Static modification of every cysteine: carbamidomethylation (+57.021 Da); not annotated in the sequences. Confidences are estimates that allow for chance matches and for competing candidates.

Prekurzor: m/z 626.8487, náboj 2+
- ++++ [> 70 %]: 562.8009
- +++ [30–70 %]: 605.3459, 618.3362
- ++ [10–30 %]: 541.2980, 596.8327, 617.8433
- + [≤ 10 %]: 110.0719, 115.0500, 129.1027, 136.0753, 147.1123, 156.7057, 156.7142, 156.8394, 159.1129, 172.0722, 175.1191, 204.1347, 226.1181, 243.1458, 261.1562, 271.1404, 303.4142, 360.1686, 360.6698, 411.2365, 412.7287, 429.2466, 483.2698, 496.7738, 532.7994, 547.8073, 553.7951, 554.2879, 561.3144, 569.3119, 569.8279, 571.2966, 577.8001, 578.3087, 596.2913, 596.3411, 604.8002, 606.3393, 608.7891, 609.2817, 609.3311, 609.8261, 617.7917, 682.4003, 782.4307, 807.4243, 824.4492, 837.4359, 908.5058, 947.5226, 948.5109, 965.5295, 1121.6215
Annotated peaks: 147.1123 -> y1 | 204.1347 -> y2 | 261.1562 -> y3 | 429.2466 -> y5 | 682.4003 -> y7 | 569.8279 -> y12²⁺ | 115.0500 -> b1 | 172.0722 -> b2 | 271.1404 -> b3 | 571.2966 -> b6 | 824.4492 -> b8 | 412.7287 -> b8²⁺ | 496.7738 -> b10²⁺ | 553.7951 -> b12²⁺ | 129.1027 -> y1-H2O | 908.5058 -> y9-NH3 | 965.5295 -> y10-NH3 | 483.2698 -> y10-NH3²⁺ | 532.7994 -> y11-NH3²⁺ | 1121.6215 -> y12-NH3 | 561.3144 -> y12-NH3²⁺ | 807.4243 -> b8-NH3 | 243.1458 -> a3 | 617.8433 -> precursor-H2O²⁺ | 618.3362 -> precursor-NH3²⁺ | 226.1181 -> int. PAG
Best candidate: [+43.0058]-AGVGSRPRPAGGK
P(correct): 90%
Lower-ranked matches: n/a
Modified residues: carbamylation on the N-terminus | Theoretical neutral mass: 1251.6796 Da | Precursor mass error: +2.6 ppm | Matched intensity: 38% | Bonds covered: 8 of 12 | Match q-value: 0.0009 | Protein: Small ribosomal subunit protein uS13 (rpsM, A0A0S4KUC8) | Measured neutral mass: 1251.683 Da

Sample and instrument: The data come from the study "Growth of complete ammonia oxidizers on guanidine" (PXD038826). Organism of origin: Candidatus Nitrospira inopinata. The digest was prepared with trypsin. Acquisition details: instrument Q Exactive HF, fragmentation HCD.